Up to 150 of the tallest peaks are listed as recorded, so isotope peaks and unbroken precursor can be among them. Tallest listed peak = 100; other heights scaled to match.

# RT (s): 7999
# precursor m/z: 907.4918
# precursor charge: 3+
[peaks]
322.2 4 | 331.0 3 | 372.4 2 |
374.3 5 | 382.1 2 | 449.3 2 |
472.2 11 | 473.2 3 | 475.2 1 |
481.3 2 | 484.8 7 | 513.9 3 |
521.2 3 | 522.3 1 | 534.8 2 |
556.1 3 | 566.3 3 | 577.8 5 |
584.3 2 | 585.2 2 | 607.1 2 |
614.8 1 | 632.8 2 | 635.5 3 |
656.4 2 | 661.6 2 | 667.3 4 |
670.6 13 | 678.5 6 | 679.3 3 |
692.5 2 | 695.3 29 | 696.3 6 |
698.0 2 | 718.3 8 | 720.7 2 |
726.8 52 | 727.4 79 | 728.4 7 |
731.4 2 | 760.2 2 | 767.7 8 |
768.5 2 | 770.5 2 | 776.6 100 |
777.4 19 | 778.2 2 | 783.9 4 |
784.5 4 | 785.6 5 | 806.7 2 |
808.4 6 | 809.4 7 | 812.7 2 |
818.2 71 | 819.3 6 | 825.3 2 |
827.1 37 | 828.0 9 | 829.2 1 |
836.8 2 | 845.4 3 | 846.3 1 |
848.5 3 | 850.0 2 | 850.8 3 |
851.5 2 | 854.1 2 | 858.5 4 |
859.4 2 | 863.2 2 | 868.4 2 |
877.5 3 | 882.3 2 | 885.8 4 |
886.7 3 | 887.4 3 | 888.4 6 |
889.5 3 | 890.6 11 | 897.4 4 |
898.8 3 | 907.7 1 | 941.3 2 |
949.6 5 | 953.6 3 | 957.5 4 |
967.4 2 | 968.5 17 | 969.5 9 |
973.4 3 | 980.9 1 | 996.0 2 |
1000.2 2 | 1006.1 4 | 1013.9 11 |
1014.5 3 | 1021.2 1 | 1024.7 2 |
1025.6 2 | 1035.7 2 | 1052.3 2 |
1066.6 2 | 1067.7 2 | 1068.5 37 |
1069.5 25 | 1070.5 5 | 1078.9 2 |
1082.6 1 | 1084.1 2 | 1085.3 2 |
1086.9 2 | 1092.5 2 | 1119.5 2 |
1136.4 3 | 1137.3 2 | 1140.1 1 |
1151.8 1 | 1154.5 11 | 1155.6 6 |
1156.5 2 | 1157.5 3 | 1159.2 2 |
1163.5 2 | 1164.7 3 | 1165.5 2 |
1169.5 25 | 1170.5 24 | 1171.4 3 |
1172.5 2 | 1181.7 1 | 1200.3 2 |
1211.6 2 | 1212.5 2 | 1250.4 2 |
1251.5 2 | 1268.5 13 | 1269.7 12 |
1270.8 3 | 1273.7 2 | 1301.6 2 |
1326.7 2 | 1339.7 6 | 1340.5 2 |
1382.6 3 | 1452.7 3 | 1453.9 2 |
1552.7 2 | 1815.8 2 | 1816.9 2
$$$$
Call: [TMT6plex]-ELPSQLAGEGQLVTYPLPFEFR
Assignment confidence: high
Chemical formula: C124[13C]4H195N28[15N]O36
Matched intensity: 56%
Protein match: Magnesium transporter MRS2 homolog, mitochondrial (Mrs2, Q5NCE8)
Organism: Mus musculus
Residues whose order the peaks leave open: E1-L2, P3-L6, G10-Q11, P18-E20, F21-R22
Interpreted peaks: 322.2 y2; 695.3 y5; 808.4 y6; 1068.5 y8; 534.8 y8 2+; 1169.5 y9; 1268.5 y10; 783.9 y13 2+; 848.5 y14 2+; 472.2 b2; 897.4 b6; 968.5 b7; 1154.5 b9; 1339.7 b11; 670.6 b11 2+; 1452.7 b12; 726.8 b12 2+; 776.6 b13 2+; 827.1 b14 2+; 1815.8 b15; 1013.9 b17 2+; 887.4 y7-H2O; 888.4 y7-NH3; 818.2 b14-H2O 2+; 473.2 b2 13C; 696.3 y5 13C; 889.5 y7-NH3 13C; 969.5 b7 13C; 1069.5 y8 13C; 1155.6 b9 13C; 1269.7 y10 13C; 1340.5 b11 13C; 1816.9 b15 13C

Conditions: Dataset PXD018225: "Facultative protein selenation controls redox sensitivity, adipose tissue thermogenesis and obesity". The sample analysed here came from Mus musculus. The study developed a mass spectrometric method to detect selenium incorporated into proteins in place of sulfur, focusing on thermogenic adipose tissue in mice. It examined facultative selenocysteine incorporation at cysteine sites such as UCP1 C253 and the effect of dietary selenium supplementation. Tissue homogenized with TCEP and iodoacetamide or NEM alkylation, LysC/trypsin digestion, C18 SPE; nanoLC C18 180 min gradient, data-dependent MS/MS on Orbitrap (Fusion/Velos), some experiments with TMT SPS-MS3 quantitation. Enzyme used for proteolysis: trypsin. The measurements used LTQ Orbitrap Velos as the mass spectrometer and CID for fragmentation. Fragment m/z values are accurate only to about 0.5.